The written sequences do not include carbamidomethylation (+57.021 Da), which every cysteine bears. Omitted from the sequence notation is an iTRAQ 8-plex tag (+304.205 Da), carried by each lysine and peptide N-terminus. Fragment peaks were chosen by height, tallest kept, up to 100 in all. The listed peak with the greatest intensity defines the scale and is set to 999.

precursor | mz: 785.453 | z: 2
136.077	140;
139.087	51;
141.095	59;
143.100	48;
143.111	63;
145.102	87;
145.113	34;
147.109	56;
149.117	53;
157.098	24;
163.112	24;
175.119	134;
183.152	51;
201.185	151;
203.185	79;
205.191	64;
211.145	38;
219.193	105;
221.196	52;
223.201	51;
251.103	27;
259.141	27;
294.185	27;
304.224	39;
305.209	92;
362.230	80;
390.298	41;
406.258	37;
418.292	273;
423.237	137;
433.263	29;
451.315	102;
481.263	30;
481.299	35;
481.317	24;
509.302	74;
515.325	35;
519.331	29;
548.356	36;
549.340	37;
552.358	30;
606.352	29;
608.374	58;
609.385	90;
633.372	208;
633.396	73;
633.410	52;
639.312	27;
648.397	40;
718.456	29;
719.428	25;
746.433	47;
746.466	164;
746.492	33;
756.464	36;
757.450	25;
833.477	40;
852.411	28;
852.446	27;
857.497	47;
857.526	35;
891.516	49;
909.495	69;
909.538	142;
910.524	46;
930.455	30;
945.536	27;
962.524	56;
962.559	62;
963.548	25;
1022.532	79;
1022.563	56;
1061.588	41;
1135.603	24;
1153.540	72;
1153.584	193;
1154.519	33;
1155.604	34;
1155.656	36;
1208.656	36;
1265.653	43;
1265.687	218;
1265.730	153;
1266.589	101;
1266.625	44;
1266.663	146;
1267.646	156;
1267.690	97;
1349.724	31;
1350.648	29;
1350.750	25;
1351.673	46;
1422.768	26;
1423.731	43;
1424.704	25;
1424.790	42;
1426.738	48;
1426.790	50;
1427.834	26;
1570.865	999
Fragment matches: 175.119 y1 +R, 548.356 y4 +ILF, 891.516 y8, 962.559 y9 +A, 1208.656 y11 +FV, 362.230 b1 +G, 509.302 b2 +F, 608.374 b3 +V, 1022.563 b8, 746.433 y6-NH3, 481.299 a2
Rank 1: GFVAGATNILFR
Match probability: 0.90
Formula: C66[13C]7H116N19[15N]O18; Monoisotopic mass: 1568.8982 Da; Matched intensity: 9%; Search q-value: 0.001; Source protein: UDENN domain-containing protein (AVL9, A0ABI7WDZ4); Residues: 429-440; Protein's organism: Felis catus; Precursor neutral mass: 1568.891 Da; Order not fixed by the main ion series: G5-N8, I9-F11

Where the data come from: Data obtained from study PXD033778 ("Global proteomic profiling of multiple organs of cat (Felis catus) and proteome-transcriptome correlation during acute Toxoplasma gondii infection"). Biological source: Felis catus. Sample conditions: time: 7 days post-infection. Digestion: trypsin. Acquisition instrument: TripleTOF 5600.